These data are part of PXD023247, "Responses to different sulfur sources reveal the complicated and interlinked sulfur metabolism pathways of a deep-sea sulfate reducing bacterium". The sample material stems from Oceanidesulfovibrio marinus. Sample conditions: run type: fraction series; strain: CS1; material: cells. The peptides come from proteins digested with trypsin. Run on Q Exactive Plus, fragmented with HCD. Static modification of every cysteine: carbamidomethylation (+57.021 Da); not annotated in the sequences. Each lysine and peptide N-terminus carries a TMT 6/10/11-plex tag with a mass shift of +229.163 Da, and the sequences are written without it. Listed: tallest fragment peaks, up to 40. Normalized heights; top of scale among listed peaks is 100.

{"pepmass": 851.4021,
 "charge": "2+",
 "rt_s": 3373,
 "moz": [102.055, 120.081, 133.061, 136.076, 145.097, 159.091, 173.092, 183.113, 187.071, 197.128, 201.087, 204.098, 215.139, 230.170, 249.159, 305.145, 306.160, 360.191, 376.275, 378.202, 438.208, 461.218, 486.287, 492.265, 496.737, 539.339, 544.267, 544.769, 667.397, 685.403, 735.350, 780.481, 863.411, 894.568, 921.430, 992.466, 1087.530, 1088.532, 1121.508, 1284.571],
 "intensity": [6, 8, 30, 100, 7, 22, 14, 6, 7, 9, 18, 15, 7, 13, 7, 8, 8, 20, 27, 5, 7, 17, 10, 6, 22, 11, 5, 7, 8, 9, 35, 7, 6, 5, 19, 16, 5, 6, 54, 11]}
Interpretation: FDAGDWAEYLTAN 99%
Modified residues: only the fixed ones
Calculated monoisotopic mass: 1700.7885 Da
Error: +0.7 ppm
Intensity explained: 71%
Protein match: UTP--glucose-1-phosphate uridylyltransferase (galU, A0A6P1ZF85)
Location: 252-264
Peptide ends: one end was not made by the enzyme
Residues whose order the peaks leave open: F1-D2, A3-D5
Ion assignments: Imm-E at 102.055 | Imm-F at 120.081 | y(1) at 133.061 | Imm-Y at 136.076 | internal-TA-CO at 145.097 | Imm-W at 159.091 | internal-TA at 173.092 | y(2)-NH3 at 187.071 | internal-LT-H2O at 197.128 | internal-AE at 201.087 | y(2) at 204.098 | internal-LT at 215.139 | cleaved tag at 230.170 | y(3) at 305.145 | internal-YLT-H2O at 360.191 | internal-YLT at 378.202 | b(2) at 492.265 | b(5) at 735.350 | b(6) at 921.430 | b(7) at 992.466 | b(8) at 1121.508 | b(9) at 1284.571